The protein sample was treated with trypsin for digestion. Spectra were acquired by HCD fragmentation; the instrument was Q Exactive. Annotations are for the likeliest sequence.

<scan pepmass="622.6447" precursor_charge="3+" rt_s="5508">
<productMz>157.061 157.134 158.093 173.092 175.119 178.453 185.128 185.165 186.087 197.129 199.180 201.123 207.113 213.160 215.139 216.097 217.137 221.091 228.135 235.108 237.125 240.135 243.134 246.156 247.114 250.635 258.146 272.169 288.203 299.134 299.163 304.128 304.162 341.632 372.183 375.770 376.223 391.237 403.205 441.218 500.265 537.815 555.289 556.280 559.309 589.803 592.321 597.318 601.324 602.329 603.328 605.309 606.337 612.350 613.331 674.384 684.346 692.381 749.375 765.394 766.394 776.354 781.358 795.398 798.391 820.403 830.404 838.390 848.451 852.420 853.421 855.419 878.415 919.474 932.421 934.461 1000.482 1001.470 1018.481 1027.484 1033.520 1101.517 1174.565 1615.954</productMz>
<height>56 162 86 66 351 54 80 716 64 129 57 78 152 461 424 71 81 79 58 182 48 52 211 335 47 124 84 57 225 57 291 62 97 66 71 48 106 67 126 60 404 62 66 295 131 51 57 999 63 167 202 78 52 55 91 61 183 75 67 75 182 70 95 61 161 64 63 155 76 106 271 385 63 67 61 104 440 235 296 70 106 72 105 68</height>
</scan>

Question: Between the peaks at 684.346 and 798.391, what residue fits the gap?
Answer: A gap of 114.045 fits asparagine (N), residue mass 114.043.

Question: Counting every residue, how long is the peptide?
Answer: Residue count: 18.

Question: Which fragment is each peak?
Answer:
175.119,y1
500.265,y4
250.635,y4++
597.318,y5
299.163,y5++
684.346,y6
798.391,y7
855.419,y8
1018.481,y9
1174.565,y11
213.160,b2
376.223,b3
848.451,b9
158.093,y1-NH3
781.358,y7-NH3
838.390,y8-NH3
185.165,a2
207.113,int YA-CO
216.097,int SAG
221.091,int YG
228.135,int AGV
235.108,int YA
299.134,int NSP

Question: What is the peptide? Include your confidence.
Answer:
* VIYASSAGVYGNSPPPMR (prob. 99%)

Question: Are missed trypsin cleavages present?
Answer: It has none.

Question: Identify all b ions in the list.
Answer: b2, b3 and b9.

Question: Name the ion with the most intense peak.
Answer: The annotation at m/z 597.318 is y5, which stands for the last 5 residues (PPPMR), charge 1+.

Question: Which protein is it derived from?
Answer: ADP-L-glycero-D-manno-heptose-6-epimerase (rfaD, O66675), residues 112 to 129.